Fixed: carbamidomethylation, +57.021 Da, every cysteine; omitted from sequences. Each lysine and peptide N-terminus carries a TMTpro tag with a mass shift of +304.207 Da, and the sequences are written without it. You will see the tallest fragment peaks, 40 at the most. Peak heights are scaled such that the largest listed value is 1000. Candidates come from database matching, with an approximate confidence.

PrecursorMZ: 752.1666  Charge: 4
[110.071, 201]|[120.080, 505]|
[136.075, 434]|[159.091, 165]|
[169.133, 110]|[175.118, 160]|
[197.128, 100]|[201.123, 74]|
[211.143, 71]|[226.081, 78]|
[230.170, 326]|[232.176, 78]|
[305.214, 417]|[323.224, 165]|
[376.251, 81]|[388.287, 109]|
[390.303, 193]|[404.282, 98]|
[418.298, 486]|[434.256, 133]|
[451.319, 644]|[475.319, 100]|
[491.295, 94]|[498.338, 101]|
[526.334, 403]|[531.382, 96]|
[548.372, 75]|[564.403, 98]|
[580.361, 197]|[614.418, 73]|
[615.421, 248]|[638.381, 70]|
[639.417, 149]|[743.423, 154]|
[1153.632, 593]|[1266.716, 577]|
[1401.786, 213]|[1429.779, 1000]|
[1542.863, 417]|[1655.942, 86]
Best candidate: EKDGDLYILAQNFFYEK - firm
Mods: only the fixed ones
Chemical formula: C122[13C]21H216N24[15N]6O39
Monoisotopic mass: 3004.6368 Da
Precursor mass error: +0.2 ppm
Matched intensity: 58%
Observed mass: 3004.637 Da
Order taken from the database: K2-D3, G4-D5, A10-F14
Assignments: 1429.779 [b7], 451.319 [y1], 1153.632 [b5], 1266.716 [b6], 120.080 [immonium F], 136.075 [immonium Y], 1542.863 [b8], 305.214 [intact tag], 1401.786 [a7], 580.361 [y2], 743.423 [y3], 434.256 [b1], 491.295 [b3++], 1655.942 [b9]

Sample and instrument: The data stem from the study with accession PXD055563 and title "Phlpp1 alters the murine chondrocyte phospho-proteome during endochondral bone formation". Organism: Mus musculus. The sample: material: chondrocytes; extract: total protein (unenriched); fraction: 10. Enzymatic digestion was performed using trypsin. What were the spectra measured on? Orbitrap Fusion Lumos.